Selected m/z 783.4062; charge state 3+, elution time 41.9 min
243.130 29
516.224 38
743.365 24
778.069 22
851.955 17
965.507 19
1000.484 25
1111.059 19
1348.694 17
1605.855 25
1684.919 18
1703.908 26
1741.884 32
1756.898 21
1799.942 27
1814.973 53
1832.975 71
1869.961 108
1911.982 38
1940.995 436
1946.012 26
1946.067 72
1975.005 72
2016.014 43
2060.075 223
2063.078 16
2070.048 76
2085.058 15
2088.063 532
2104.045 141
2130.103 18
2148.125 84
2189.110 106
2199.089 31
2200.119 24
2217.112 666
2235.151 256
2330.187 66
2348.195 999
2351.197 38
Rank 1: [Acetyl]-ASSDIQVKELEKRASGQAFEL
Reliability: 99%
Also possible: none
Modifications: acetylation on the N-terminus; Theoretical neutral mass: 2347.2020 Da; Precursor error: -2.2 ppm; Intensity explained: 86%; Cleavages seen: 11 of 20; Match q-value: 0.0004; Protein match: Stathmin (STMN1, P16949); Position in protein: 2-22; Species: Homo sapiens; Order not shown by the fragments: S3-D4, Q6-V7, K8-E9, L10-G16
What each peak is:
mz,ion
243.130,y2-H2O
516.224,b5
743.365,b7
1000.484,b9
1605.855,y14
1741.884,b16
1814.973,y16-H2O
1832.975,y16
1869.961,b17
1940.995,b18
1946.067,y17
2060.075,a19
2070.048,b19-H2O
2088.063,b19
2130.103,y19-H2O
2148.125,y19
2189.110,a20
2199.089,b20-H2O
2200.119,b20-H2O M+1
2217.112,b20
2235.151,y20
2348.195,precursor

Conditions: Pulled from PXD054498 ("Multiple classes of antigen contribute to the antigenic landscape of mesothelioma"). In terms of species, the sample is from Homo sapiens. Sample details: material: pleural effusion cells; clinical group: epithelioid malignant pleural mesothelioma; extract: HLA class I peptides (W6/32 immunoprecipitation). These are peptides measured without any protease digest. Spectra from Bruker Daltonics timsTOF series.